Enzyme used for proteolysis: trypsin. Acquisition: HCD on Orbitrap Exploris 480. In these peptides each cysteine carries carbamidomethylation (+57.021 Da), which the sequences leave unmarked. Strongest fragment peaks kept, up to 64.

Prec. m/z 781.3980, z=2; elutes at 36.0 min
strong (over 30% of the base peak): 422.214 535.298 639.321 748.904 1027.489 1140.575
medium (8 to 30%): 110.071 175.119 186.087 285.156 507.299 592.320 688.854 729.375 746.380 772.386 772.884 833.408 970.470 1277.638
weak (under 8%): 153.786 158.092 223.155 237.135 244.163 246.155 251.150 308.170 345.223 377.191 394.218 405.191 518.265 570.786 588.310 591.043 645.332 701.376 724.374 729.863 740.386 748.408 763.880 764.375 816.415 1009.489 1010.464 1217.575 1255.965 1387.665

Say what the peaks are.
110.071: imm H | 158.092: a2 | 175.119: y1 | 186.087: b2 | 223.155: internal HI-CO | 237.135: internal VH | 246.155: y2 | 251.150: internal HI | 285.156: b3 | 308.170: internal AVH | 345.223: y3 | 394.218: a4 | 405.191: b4-NH3 | 422.214: b4 | 518.265: b5-NH3 | 535.298: b5 | 570.786: y12^2 | 588.310: y6 | 592.320: b6 | 639.321: y13^2 | 645.332: y7 | 688.854: y14^2 | 724.374: y15^2 | 729.375: b7 | 746.380: y8 | 772.386: prec-H2O^2 | 772.884: prec-NH3^2 | 816.415: b8 | 833.408: y9 | 970.470: y10 | 1009.489: y11-H2O | 1010.464: y11-NH3 | 1027.489: y11 | 1140.575: y12 | 1217.575: b13 | 1277.638: y13 | 1387.665: b15

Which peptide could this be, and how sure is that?
1) NAVHIGHSTGGGEVAR	99%

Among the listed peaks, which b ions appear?
b2, b3, b4, b5, b6, b7, b8, b13 and b15.

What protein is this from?
Chloroperoxidase (cpO, Q1M414, Rhizobium johnstonii), residues 90 to 105; it is shared, with other genes numbering 11.

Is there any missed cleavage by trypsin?
No, none.